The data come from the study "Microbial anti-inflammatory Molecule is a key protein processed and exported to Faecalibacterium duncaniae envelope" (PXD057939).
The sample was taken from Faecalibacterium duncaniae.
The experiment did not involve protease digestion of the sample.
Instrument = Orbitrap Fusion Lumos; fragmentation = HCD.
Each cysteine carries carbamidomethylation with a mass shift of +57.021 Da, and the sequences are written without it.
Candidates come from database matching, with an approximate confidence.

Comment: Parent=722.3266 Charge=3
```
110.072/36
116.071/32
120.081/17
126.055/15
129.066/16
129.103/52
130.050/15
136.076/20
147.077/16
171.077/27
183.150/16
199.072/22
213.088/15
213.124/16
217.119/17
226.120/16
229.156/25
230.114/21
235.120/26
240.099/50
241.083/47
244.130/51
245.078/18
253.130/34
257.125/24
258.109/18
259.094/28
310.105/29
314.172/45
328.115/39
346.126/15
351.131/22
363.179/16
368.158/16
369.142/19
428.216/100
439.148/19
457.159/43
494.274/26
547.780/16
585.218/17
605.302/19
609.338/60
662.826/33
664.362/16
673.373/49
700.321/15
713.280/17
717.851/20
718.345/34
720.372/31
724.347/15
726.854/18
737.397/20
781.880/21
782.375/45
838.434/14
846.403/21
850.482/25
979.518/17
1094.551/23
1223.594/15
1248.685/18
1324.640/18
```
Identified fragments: 110.072 (immonium H); 116.071 (y(1)); 171.077 (a(2)); 199.072 (b(2)); 230.114 (QT internal); 235.120 (y(2)-H2O); 240.099 (EQ-H2O internal); 241.083 (EE-H2O internal); 244.130 (DK internal); 245.078 (ED internal); 253.130 (y(2)); 257.125 (QQ internal); 258.109 (EQ internal); 259.094 (EE internal); 310.105 (b(3)-H2O); 328.115 (b(3)); 346.126 (SEE internal); 439.148 (b(4)-H2O); 457.159 (b(4)); 494.274 (DKIH internal); 547.780 (y(9)++); 585.218 (b(5)); 609.338 (y(5)); 662.826 (y(11)++); 713.280 (b(6)); 717.851 (y(12)-H2O++); 718.345 (y(12)-NH3++); 720.372 (y(6)-NH3); 726.854 (y(12)++); 737.397 (y(6)); 781.880 (y(13)-H2O++); 782.375 (y(13)-NH3++); 846.403 (y(14)-NH3++); 850.482 (y(7)); 979.518 (y(8)); 1094.551 (y(9)); 1223.594 (y(10)); 1324.640 (y(11))
Candidate: [Gln->pyro-Glu]-QSEEQQQTEDELQDKIHP
Confidence: 0.99
Modified residues: cyclisation to pyroglutamate on the N-terminus; Error: +1.1 ppm; Explained intensity: 63%; Bonds covered: 14 of 17; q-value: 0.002; Order not fixed by the main ion series: Q1-S2, D14-I16